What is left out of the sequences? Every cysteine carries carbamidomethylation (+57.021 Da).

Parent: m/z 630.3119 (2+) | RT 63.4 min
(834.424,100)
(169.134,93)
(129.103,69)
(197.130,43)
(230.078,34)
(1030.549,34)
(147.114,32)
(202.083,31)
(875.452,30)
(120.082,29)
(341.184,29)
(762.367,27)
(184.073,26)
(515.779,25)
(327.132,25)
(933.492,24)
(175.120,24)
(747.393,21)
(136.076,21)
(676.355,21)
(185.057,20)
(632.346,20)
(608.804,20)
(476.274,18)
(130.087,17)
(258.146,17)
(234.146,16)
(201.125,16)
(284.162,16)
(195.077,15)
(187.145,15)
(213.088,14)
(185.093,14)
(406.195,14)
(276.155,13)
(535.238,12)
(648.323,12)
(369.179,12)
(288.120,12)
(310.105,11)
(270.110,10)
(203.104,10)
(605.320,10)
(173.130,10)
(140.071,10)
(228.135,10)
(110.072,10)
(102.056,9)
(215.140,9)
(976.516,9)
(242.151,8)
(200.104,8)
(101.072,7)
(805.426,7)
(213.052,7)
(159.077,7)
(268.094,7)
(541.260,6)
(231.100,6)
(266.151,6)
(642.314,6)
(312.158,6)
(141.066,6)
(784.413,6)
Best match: NDPVSAAESIEK, probability 99%
Formula: C52H86N14O22; Calculated monoisotopic mass: 1258.6041 Da; Share of listed intensity explained: 46%; From protein: Protein channel (TOM70, Q59LZ5); Residues: 360-371; Organism: Candida albicans; Measured neutral mass: 1258.609 Da; Residues the ladder does not order: N1-D2, S9-I10
Peak identities:
(834.424,100) y_8
(169.134,93) unassigned
(129.103,69) y_1-H2O
(197.130,43) unassigned
(230.078,34) b_2
(1030.549,34) y_10
(147.114,32) y_1
(202.083,31) a_2
(875.452,30) unassigned
(120.082,29) unassigned
(341.184,29) unassigned
(762.367,27) unassigned
(184.073,26) unassigned
(515.779,25) y_10^2+
(327.132,25) b_3
(933.492,24) y_9
(175.120,24) unassigned
(747.393,21) y_7
(136.076,21) unassigned
(676.355,21) y_6
(185.057,20) unassigned
(632.346,20) unassigned
(608.804,20) unassigned
(476.274,18) y_4
(130.087,17) y_1-NH3
(258.146,17) y_2-H2O
(234.146,16) unassigned
(201.125,16) unassigned
(284.162,16) int(PVS)
(195.077,15) unassigned
(187.145,15) unassigned
(213.088,14) unassigned
(185.093,14) unassigned
(406.195,14) unassigned
(276.155,13) y_2
(535.238,12) unassigned
(648.323,12) unassigned
(369.179,12) unassigned
(288.120,12) int(AES)
(310.105,11) b_3-NH3
(270.110,10) int(AES-H2O)
(203.104,10) unassigned
(605.320,10) y_5
(173.130,10) unassigned
(140.071,10) unassigned
(228.135,10) unassigned
(110.072,10) unassigned
(102.056,9) immonium E
(215.140,9) unassigned
(976.516,9) unassigned
(242.151,8) unassigned
(200.104,8) unassigned
(101.072,7) unassigned
(805.426,7) unassigned
(213.052,7) b_2-NH3
(159.077,7) unassigned
(268.094,7) unassigned
(541.260,6) unassigned
(231.100,6) unassigned
(266.151,6) int(PVS-H2O)
(642.314,6) unassigned
(312.158,6) int(DPV)
(141.066,6) unassigned
(784.413,6) unassigned

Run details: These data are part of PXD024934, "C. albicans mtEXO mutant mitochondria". Species: Candida albicans. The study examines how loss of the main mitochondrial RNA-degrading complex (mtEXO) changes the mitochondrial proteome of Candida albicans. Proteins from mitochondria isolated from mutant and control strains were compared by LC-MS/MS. The peptides result from digestion with trypsin. Note that the data were acquired on LTQ Orbitrap Elite with HCD fragmentation.